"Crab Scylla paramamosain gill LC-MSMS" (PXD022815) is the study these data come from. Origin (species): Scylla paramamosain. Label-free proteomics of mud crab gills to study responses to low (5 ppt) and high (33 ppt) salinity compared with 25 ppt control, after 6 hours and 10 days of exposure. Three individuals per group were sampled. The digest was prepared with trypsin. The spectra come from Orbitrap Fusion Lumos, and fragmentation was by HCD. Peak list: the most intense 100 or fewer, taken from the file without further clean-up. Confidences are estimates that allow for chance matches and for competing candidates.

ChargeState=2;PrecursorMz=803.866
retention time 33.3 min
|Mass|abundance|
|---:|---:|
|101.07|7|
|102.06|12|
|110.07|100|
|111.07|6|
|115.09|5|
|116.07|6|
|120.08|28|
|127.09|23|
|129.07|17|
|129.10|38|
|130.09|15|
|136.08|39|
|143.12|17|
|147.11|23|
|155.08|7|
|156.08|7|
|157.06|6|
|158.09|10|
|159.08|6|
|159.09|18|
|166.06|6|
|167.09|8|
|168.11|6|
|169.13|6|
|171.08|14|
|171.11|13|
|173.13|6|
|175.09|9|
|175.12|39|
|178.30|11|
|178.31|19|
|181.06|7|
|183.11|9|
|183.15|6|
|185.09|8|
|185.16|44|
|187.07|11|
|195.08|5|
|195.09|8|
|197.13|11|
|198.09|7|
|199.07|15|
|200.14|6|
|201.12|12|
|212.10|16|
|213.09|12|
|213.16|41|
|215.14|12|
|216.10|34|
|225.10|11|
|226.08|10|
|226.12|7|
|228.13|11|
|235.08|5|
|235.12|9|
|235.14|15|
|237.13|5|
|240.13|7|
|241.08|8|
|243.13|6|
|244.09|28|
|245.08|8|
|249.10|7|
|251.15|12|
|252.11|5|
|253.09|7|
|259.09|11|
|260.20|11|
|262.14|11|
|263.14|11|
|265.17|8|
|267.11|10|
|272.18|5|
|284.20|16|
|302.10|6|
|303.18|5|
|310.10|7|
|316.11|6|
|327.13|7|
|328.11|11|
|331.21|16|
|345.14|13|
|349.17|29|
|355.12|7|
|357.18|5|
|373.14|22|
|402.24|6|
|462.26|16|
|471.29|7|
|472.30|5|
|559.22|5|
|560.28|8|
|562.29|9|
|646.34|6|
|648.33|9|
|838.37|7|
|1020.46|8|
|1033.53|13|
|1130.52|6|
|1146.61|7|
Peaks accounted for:
* 147.11 = y1 +K
* 262.14 = y2 +D
* 349.17 = y3 +S
* 462.26 = y4 +L
* 648.33 = y5 +W
* 1020.46 = y8 +NEE
* 216.10 = b2 +TN
* 345.14 = b3 +E
* 129.10 = y1-H2O
* 130.09 = y1-NH3
* 198.09 = b2-H2O
* 199.07 = b2-NH3
* 327.13 = b3-H2O
* 328.11 = b3-NH3
* 102.06 = immonium E
* 159.09 = immonium W
Candidate sequences: {"TNEEINEEWLSDK": 0.99}
Modifications: none
Bonds covered: 8 of 12
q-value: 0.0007
Observed mass: 1605.717 Da